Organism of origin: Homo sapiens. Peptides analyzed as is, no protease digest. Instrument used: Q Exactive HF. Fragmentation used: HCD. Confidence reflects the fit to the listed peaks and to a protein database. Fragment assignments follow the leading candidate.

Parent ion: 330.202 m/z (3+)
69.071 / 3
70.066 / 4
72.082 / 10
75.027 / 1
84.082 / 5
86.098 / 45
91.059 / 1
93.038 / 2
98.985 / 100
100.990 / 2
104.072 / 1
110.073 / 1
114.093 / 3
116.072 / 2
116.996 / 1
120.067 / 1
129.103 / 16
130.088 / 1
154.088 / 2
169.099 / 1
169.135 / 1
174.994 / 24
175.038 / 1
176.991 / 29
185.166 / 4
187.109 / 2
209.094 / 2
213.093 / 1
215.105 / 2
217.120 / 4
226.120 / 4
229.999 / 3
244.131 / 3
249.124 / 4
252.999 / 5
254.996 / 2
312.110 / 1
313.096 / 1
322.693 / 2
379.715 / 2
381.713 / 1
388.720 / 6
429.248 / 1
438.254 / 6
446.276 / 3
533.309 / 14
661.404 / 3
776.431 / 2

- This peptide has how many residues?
  Its length is 9 residues.

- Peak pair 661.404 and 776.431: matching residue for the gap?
  Between the peaks lies a gap of 115.027, matching aspartate (D), for which the residue mass is 115.027.

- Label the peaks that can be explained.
  72.082,imm V
84.082,imm K-NH3
86.098,imm L/I
114.093,y(1)-H2O
185.166,a(2)
322.693,y(6)-NH3^2
379.715,y(7)-H2O^2
388.720,y(7)^2
429.248,b(8)^2
438.254,y(8)^2
446.276,y(4)
533.309,y(5)
661.404,y(6)
776.431,y(7)

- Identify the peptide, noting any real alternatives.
  IVDKSGRTL
Confidence in the match: almost certain, 99%
Other contenders: none

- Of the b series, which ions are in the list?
  b8.

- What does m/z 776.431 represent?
  The peak at m/z 776.431 comes from y(7), that is, the last 7 residues (DKSGRTL), charge 1+.

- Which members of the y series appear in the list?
  y4, y5, y6, y7 and y8.